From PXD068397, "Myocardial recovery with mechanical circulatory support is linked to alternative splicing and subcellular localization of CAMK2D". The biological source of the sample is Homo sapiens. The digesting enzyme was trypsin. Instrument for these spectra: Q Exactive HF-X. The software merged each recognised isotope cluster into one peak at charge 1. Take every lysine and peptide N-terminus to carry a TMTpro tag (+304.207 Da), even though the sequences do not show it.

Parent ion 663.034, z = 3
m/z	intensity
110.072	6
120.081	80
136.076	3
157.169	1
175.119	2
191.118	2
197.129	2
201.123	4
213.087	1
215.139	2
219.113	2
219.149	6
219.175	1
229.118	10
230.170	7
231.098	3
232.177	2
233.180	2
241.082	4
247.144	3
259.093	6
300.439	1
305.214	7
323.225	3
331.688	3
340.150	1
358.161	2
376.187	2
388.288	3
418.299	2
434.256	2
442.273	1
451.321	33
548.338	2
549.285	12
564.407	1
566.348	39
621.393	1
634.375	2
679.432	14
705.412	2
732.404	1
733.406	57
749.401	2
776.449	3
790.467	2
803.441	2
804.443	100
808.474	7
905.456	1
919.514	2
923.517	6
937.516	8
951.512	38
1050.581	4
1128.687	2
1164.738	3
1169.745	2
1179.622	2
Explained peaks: y1 = 451.321; y2 = 566.348; y3 = 679.432; y4 = 808.474; y5 = 937.516; b1 = 434.256; b2 = 549.285; b4 = 733.406; b5 = 804.443; b6 = 951.512; b7 = 1050.581; b8 = 1179.622; y2-H2O = 548.338; y4-H2O = 790.467; y5-H2O = 919.514; a3 = 634.375; a4 = 705.412; a5 = 776.449; a6 = 923.517; internal-AF-CO = 191.118; internal-DL-CO = 201.123; internal-AF = 219.113; internal-FV-CO = 219.149; internal-DL = 229.118; internal-EE-CO = 231.098; internal-EE-H2O = 241.082; internal-FV = 247.144; internal-EE = 259.093; internal-VEE-H2O = 340.150; internal-VEE = 358.161; internal-FVE = 376.187; immonium F = 120.081; intact tag = 305.214
Possible sequences:
1) EDLAAFVEELDK: 0.99
Modifications: only the fixed ones
Chemical formula: C77[13C]14H145N15[15N]4O29
Calculated mass: 1986.0807 Da
Bond coverage: 10 of 11
From protein: DNA topoisomerase 2-beta (TOP2B, Q02880)
Position in protein: 1187-1198
Taxon: Homo sapiens
Neutral mass: 1986.080 Da